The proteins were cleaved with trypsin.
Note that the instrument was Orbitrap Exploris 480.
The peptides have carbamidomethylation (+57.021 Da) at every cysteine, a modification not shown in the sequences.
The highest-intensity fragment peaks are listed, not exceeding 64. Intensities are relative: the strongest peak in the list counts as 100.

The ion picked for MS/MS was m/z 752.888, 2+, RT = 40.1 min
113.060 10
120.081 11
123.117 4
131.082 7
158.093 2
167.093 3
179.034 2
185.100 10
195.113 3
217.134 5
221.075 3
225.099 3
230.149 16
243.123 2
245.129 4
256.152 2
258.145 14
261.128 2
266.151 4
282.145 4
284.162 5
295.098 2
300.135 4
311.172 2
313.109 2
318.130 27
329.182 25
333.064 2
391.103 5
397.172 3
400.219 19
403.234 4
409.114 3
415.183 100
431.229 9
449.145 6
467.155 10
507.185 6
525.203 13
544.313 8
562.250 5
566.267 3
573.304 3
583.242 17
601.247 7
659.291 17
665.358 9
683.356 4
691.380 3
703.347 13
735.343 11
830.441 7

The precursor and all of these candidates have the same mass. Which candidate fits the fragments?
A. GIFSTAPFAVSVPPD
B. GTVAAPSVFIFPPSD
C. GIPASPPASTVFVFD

B, GTVAAPSVFIFPPSD.

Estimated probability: 99%
Matched peaks: immonium F = 120.08, a2 = 131.08, PP internal = 195.11, FP-28 internal = 217.13, y2 = 221.08, a3 = 230.15, FP internal = 245.13, b3 = 258.15, PSV-18 internal = 266.15, PPS internal = 282.15, PSV internal = 284.16, b4-18 = 311.17, y3 = 318.13, b4 = 329.18, y4-18 = 397.17, b5 = 400.22, y4 = 415.18, PSVF internal = 431.23, PSVFI internal = 544.31, y5 = 562.25, b8-18 = 665.36, PSVFIF internal = 691.38, b9 = 830.44